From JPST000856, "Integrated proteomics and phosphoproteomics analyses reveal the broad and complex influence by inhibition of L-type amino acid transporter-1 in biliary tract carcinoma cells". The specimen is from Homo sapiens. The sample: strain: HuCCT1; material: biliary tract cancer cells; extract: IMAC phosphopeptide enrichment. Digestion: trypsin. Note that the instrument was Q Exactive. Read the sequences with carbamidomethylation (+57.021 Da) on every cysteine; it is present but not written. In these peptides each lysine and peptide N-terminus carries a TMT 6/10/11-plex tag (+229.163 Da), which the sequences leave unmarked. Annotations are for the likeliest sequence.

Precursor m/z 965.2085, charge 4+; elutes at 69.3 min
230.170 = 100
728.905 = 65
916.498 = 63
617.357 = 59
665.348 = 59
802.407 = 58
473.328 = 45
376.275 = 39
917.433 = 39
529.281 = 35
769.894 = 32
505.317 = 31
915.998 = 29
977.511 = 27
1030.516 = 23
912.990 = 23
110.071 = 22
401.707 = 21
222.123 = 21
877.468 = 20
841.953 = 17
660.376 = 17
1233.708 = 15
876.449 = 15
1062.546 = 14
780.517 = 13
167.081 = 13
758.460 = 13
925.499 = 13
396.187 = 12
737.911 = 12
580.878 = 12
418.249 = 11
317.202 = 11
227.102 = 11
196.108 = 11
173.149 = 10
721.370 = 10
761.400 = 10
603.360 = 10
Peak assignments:
ion	m/z
immonium H	110.071
int(PE)	227.102
tag ion	230.170
b1	317.202
y1	376.275
int(PPSN)	396.187
y4++	401.707
b2	418.249
y2	505.317
b7++	617.357
b4	660.376
y3	665.348
y10++	721.370
b10-H3PO4++	728.905
y11++	769.894
y4	802.407
b12-H3PO4++	841.953
b6	876.449
b13-H3PO4++	877.468
b14-H3PO4++	912.990
y5	917.433
b15-H3PO4++	977.511
y6	1030.516
b7	1233.708
Proposed peptide: STLESEKPGS(ph)PEAAETS(ph)PPSNIIDHCEK (prob. 85%) / STLESEKPGS(ph)PEAAET(ph)SPPSNIIDHCEK (prob. 10%)
Elemental formula: C149[13C]12H262N37[15N]3O62P2S
Precursor error: -1.0 ppm
Source protein: Remodeling and spacing factor 1 (RSF1, Q96T23)
Protein's organism: Homo sapiens
Order taken from the database: L3-E4, S5-E6, P8-S17, P19-I22